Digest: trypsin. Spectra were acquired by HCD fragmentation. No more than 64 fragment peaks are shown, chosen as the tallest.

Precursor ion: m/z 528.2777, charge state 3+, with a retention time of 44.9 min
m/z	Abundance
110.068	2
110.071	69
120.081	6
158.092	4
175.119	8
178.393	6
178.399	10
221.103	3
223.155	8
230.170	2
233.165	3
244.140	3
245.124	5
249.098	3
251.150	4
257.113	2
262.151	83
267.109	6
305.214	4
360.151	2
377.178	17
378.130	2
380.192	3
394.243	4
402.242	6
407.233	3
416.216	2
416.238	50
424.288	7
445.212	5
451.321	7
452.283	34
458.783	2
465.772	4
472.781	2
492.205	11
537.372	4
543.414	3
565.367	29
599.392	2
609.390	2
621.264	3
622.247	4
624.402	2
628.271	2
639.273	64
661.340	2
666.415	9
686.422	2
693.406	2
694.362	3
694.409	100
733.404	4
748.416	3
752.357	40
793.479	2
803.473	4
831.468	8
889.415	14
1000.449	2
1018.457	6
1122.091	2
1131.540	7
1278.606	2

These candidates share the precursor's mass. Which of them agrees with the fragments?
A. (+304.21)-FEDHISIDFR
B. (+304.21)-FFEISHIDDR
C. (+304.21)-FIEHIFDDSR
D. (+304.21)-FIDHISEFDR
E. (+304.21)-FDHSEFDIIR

C
Matched b and y ions stand at 3 for A, 3 for B, 17 for C, 6 for D and 3 for E.

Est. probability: 99%
Peak annotations: 110.071 is H immonium, 120.081 is F immonium, 158.092 is y1-NH3, 175.119 is y1, 223.155 is int(HI-CO), 244.140 is y2-H2O, 245.124 is y2-NH3, 249.098 is int(EH-H2O), 251.150 is int(HI), 262.151 is y2, 267.109 is int(EH), 305.214 is cleaved tag, 360.151 is y3-NH3, 377.178 is y3, 378.130 is int(FDD), 380.192 is int(IEH), 407.233 is b4-H2O 2+, 416.238 is b4 2+, 424.288 is a1, 445.212 is y7 2+, 452.283 is b1, 472.781 is b5 2+, 492.205 is y4, 537.372 is a2, 565.367 is b2, 621.264 is y5-H2O, 622.247 is y5-NH3, 639.273 is y5, 661.340 is b8 2+, 666.415 is a3, 694.409 is b3, 752.357 is y6, 803.473 is a4, 831.468 is b4, 889.415 is y7, 1000.449 is y8-H2O, 1018.457 is y8, 1131.540 is y9